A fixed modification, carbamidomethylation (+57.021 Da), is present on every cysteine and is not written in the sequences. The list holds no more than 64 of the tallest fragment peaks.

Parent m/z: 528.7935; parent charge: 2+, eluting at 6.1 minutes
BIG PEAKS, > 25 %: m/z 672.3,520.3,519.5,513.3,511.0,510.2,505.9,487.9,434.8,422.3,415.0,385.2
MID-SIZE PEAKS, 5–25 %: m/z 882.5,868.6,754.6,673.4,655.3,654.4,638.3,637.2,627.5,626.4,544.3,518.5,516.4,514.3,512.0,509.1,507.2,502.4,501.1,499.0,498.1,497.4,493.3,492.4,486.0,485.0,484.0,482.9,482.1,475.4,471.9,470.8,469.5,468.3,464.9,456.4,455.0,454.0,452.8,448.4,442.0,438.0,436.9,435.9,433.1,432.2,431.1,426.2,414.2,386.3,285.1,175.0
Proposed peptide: TSNQLQPIR (almost certain)
Calculated mass: 1055.5724 Da
Error: +0.1 ppm
Cleavages seen: 5 of 8
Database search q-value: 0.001
Order not fixed by the main ion series: T1-S2, N3-Q4, P7-I8
Fragment matches:
385.2,y3
434.8,y7++
513.3,y4
519.5,p-H2O++
672.3,b6
514.3,y4 13C
386.3,y3 13C
655.3,b6-NH3
431.1,b4
626.4,y5
654.4,b6-H2O
544.3,b5
882.5,b8
414.2,b4-NH3
673.4,b6 13C
627.5,y5 13C
432.2,b4 13C
868.6,y7
285.1,b3-H2O
175.0,y1

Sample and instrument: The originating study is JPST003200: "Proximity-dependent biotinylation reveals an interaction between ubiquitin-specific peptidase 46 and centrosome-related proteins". Material from Mus musculus was analysed. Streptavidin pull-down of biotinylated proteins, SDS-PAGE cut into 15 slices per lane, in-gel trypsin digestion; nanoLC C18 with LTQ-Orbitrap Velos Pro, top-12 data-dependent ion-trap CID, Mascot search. Protease used: trypsin. Fragment m/z values are accurate only to about 0.5.